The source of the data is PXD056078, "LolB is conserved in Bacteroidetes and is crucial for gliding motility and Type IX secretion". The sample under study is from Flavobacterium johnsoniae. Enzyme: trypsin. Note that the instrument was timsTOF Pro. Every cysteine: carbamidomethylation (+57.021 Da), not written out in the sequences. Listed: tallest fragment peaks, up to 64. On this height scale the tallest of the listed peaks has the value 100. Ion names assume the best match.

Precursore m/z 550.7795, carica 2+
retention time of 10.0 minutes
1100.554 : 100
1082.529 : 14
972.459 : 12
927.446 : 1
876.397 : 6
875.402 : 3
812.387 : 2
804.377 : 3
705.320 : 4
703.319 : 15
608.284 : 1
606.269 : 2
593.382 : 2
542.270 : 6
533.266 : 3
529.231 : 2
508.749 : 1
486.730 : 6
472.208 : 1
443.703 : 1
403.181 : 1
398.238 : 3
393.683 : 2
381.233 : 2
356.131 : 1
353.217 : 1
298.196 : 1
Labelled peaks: y7-H2O²⁺ at 393.68 | b4 at 398.24 | y9²⁺ at 486.73 | precursor-NH3²⁺ at 542.27 | y5 at 606.27 | y6 at 703.32 | y7 at 804.38 | b8 at 812.39 | y8 at 875.40 | y9 at 972.46 | precursor at 1100.55
Assignment: KPATPGMENR (99%)
Modifications: none | Chemical formula: C45H77N15O15S | Precursor mass error: +0.0 ppm | Explained intensity: 78% | Cleavages seen: 6 of 9 | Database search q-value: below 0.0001 | Residues whose order the peaks leave open: G6-E8, N9-R10